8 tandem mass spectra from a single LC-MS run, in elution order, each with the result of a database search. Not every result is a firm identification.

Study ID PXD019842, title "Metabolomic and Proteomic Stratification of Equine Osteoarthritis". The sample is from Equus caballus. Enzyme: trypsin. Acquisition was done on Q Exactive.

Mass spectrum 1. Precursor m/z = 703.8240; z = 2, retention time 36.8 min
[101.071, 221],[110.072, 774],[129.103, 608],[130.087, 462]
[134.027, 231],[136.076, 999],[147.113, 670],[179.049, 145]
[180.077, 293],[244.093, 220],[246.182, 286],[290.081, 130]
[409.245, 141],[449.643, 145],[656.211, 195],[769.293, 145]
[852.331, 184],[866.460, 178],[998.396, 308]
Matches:
1. C[Carbamidomethyl]Q[Deamidated]NHDLTQYVK [high]
Intensity explained: 87%
Protein match: lysozyme (LYZ, F7CU94)
Peak assignments: Y immonium 136.076, H immonium 110.072, y1 147.113, y1-18 129.103, y1-17 130.087, b8 998.396, y2 246.182, Q immonium 101.071, int. Q[Deamidated]N 244.093, b5 656.211, b7-18 852.331, y7 866.460, b6 769.293, y3 409.245, b2 290.081

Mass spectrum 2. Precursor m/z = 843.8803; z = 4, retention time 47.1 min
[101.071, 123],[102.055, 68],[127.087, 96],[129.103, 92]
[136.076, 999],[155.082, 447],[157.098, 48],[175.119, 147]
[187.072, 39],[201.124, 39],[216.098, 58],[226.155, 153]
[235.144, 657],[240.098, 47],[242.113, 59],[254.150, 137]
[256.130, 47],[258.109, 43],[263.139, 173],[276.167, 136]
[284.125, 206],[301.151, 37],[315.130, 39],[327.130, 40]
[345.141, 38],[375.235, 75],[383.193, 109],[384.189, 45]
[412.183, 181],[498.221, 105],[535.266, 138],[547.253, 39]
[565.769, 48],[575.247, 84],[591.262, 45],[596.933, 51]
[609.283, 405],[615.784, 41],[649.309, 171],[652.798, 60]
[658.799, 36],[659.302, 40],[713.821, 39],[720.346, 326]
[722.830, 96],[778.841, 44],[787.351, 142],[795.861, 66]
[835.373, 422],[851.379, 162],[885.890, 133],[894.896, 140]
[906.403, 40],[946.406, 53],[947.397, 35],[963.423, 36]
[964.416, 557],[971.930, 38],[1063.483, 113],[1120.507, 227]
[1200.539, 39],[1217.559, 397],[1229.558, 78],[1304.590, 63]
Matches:
1. VYPGEQYTYVMH[Carbamidomethyl]ASQEQSPGVEDANC[Carbamidomethyl]VTR [very low]
2. VYPGE[Carbamidomethyl]QYTYVMHASQEQSPGVEDANC[Carbamidomethyl]VTR [very low]
3. [Carbamidomethyl]-VYPGEQYTYVMHASQEQSPGVEDANC[Carbamidomethyl]VTR [very low]
Same sequence; the site is what is uncertain.
Peak assignments (best match): Y immonium 136.076, a2 235.144, y8 964.416, int. PG 155.082, y7 835.373, y11^2+ 609.283, y11 1217.559, y6 720.346, y10 1120.507, int. PGE 284.125, int. PGEQ 412.183, b2 263.139, y5 649.309, y1 175.119, y4 535.266, int. PGV 254.150, y2 276.167, Q immonium 101.071, y9 1063.483, int. PGVE 383.193, int. PGVED 498.221, int. PG-28 127.087, int. GV-28 129.103, int. PGEQY 575.247, y3 375.235, E immonium 102.055, y12 1304.590, y12^2+ 652.798, int. SPG 242.113, int. SQ 216.098, y8-18 946.406, int. GV 157.098, int. EQ-18 240.098, int. EQ 258.109, int. SQE-18 327.130, b15^2+ 906.403, int. VT 201.124, int. GEQ 315.130, int. GE 187.072, int. SQE 345.141, y8-17 947.397

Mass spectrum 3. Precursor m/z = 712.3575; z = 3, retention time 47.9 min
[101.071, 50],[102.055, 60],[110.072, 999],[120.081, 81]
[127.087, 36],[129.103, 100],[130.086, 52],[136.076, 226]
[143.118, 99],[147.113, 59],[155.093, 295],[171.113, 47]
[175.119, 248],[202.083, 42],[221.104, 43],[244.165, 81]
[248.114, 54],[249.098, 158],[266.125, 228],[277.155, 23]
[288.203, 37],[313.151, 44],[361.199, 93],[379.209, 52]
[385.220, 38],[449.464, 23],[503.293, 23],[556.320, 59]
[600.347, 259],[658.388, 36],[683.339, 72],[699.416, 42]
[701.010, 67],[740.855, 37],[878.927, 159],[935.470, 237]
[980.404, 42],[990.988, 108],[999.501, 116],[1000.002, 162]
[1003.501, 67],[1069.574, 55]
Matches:
1. HQLYIDETVNSNVPTNIR plus a sodium ion in place of a proton (+21.982 Da), site not determined [high]
Protein match: Fibrinogen beta chain (FGB, F6PH38)
Peak assignments: H immonium 110.072, y5 600.347, y1 175.119, y16^2+ 935.470, b2 266.125, Y immonium 136.076, y17^2+ isotope 1000.002, y15^2+ 878.927, b2-17 249.098, y17^2+ 999.501, y17-17^2+ 990.988, b3-18 361.199, y12^2+ 683.339, b2-18 248.114, b3 379.209, Q immonium 101.071, int. PTN 313.151, int. NS 202.083, y6 699.416, y3-17 385.220, y2 288.203, y13^2+ 740.855, y4 503.293, int. LY 277.155

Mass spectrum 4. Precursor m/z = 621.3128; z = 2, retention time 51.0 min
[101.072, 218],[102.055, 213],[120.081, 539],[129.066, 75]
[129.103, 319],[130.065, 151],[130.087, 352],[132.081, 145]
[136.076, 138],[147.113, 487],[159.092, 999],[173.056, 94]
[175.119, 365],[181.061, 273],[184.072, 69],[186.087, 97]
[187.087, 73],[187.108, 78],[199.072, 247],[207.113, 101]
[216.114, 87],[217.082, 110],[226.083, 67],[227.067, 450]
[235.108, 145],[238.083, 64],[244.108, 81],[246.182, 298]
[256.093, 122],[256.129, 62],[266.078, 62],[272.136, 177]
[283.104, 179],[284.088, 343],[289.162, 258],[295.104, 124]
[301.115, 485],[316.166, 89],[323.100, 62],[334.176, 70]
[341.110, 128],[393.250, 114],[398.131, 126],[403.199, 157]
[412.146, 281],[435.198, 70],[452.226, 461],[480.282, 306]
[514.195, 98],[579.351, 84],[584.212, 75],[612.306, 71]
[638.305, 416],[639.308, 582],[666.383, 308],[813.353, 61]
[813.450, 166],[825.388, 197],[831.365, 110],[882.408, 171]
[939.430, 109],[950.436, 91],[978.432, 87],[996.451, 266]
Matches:
1. QN[Deamidated]GQFSVSFVK [very high]
Intensity explained: 48%
Protein match: Alpha-2-HS-glycoprotein (AHSG, A0A5F5Q0V8)
Peak assignments: F immonium 120.081, y1 147.113, b3 301.115, b2-17 227.067, y1-17 130.087, b3-17 284.088, y1-18 129.103, y6 666.383, y4 480.282, y2 246.182, b4-17 412.146, b9 996.451, a1 101.072, b3-18 283.104, y7 813.450, int. FS 235.108, y3 393.250, b8-18 831.365, int. FS-28 207.113, int. GQ 186.087, int. N[Deamidated]G 173.056, int. FSV-18 316.166, b9-18 978.432, y5 579.351, int. SV 187.108, prec-18^2+ 612.306, int. FSV 334.176, b2-18 226.083

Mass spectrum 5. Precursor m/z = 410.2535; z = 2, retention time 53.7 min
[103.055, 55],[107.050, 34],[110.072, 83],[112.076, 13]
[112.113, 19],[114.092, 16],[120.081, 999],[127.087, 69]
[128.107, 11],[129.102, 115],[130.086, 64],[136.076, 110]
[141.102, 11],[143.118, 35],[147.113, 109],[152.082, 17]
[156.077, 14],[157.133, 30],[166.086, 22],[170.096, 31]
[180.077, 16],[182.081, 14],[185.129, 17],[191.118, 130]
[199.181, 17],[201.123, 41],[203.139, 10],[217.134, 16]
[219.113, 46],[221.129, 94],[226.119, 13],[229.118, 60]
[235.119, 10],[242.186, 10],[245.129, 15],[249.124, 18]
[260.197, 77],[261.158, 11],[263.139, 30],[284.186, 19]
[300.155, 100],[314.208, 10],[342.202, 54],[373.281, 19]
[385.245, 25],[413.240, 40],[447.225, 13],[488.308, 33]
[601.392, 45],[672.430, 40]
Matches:
1. FAIDIIK [very high]
Intensity explained: 70%
Peak assignments: F immonium 120.081, a2 191.118, y1-18 129.102, y1 147.113, int. AID 300.155, y2 260.197, y1-17 130.086, int. ID 229.118, int. IDI 342.202, b2 219.113, y5 601.392, int. ID-28 201.123, int. AIDI 413.240, y6 672.430, y4 488.308, int. AI-28 157.133, y3 373.281, int. AI 185.129, b4 447.225, y2-18 242.186

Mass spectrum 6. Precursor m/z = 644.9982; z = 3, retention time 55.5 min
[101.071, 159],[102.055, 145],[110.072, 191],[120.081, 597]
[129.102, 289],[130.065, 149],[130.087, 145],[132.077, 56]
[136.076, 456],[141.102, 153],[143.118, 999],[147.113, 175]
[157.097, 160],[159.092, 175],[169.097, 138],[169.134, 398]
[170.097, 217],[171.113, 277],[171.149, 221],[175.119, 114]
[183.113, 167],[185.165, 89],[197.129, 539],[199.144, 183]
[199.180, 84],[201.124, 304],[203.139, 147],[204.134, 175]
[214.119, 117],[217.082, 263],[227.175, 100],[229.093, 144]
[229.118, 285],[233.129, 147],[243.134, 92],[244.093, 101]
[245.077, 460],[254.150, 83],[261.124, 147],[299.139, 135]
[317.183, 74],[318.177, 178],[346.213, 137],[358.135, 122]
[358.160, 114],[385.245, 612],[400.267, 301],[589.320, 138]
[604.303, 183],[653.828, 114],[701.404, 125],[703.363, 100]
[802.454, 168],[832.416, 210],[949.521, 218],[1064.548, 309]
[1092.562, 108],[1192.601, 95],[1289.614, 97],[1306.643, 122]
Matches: no reliable match

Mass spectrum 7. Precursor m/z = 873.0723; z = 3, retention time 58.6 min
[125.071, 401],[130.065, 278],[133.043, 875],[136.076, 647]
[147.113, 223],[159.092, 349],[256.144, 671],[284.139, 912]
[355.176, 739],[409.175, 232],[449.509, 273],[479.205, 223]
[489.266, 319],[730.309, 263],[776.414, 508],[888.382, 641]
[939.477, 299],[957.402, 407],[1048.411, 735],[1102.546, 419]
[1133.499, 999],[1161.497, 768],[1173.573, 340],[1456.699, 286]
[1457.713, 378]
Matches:
1. [Carbamidomethyl]-SGAGREDSAC[Carbamidomethyl]IPWAYYSTVDQVK [low]
2. SGAGRE[Carbamidomethyl]DSAC[Carbamidomethyl]IPWAYYSTVDQVK [very low]
3. SGAGRED[Carbamidomethyl]SAC[Carbamidomethyl]IPWAYYSTVDQVK [very low]
Same sequence; the site is what is uncertain.
Peak assignments (best match): a11 1133.499, int. PW 284.139, C(cam) immonium 133.043, b11 1161.497, int. PWA 355.176, b10 1048.411, int. PW-28 256.144, Y immonium 136.076, b9 888.382, y7 776.414, y9 1102.546, y12 isotope 1457.713, W immonium 159.092, y10 1173.573, y4 489.266, y8 939.477, y12 1456.699, b7 730.309, b8^2+ 409.175, y1 147.113

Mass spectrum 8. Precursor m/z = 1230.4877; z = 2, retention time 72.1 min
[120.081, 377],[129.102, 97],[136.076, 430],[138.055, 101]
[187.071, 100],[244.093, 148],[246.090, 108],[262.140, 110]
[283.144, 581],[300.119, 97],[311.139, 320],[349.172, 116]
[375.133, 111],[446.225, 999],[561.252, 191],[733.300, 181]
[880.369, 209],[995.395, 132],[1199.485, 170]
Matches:
1. YFMGGEAGDAFDGFDFGDDPSDK [high]
Intensity explained: 98%
Protein match: Fibrinogen gamma chain (FGG, F6W2Y1)
Peak assignments: y4 446.225, a2 283.144, Y immonium 136.076, F immonium 120.081, b2 311.139, y8 880.369, y5 561.252, y7 733.300, y11 1199.485, int. GGE 244.093, y9 995.395, y3 349.172, int. MGGE 375.133, y2 262.140, int. MGG 246.090, int. GE 187.071, int. DPS 300.119, y1-18 129.102